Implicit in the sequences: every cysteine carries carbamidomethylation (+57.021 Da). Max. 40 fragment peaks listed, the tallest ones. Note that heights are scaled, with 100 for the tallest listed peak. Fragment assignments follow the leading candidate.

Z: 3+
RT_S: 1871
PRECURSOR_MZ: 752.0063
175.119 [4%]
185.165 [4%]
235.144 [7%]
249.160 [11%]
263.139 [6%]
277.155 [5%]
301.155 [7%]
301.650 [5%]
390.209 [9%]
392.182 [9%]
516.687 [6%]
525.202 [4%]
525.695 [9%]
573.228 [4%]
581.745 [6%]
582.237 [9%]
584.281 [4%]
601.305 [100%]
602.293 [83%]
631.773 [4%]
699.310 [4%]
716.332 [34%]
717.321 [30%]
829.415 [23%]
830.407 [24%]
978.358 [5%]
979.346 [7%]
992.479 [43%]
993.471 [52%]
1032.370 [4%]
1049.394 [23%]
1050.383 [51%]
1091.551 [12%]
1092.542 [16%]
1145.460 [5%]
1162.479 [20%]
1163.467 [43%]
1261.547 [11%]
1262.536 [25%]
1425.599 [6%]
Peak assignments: y1 (175.12) | y3 (390.21) | y5 (602.29) | y5²⁺ (301.65) | y6 (717.32) | y7 (830.41) | y8 (993.47) | y9 (1092.54) | b10 (978.36) | b11 (1049.39) | b11²⁺ (525.20) | b12 (1162.48) | b12²⁺ (581.75) | b13 (1261.55) | y5-H2O (584.28) | y6-H2O (699.31) | b11-NH3 (1032.37) | b11-NH3²⁺ (516.69) | b12-NH3 (1145.46) | b12-NH3²⁺ (573.23) | VY-CO internal (235.14) | YL-CO internal (249.16) | VY internal (263.14) | YL internal (277.16) | YLD internal (392.18)
Sequence: KDSCNGDSGGALVYLDPDTNR (confidence 0.90)
Modifications: only the fixed ones
Elemental formula: C91H144N28O37S
Calculated monoisotopic mass: 2252.9968 Da
Precursor neutral mass: 2252.997 Da

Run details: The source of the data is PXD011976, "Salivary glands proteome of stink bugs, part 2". The sample was sourced from Nezara viridula. Sample details: material: salivary glands; sex and stage: mature female; extract: soluble protein extract, trypsin digest. The proteins were cleaved with trypsin. Mass spectrometer used: Q Exactive Plus.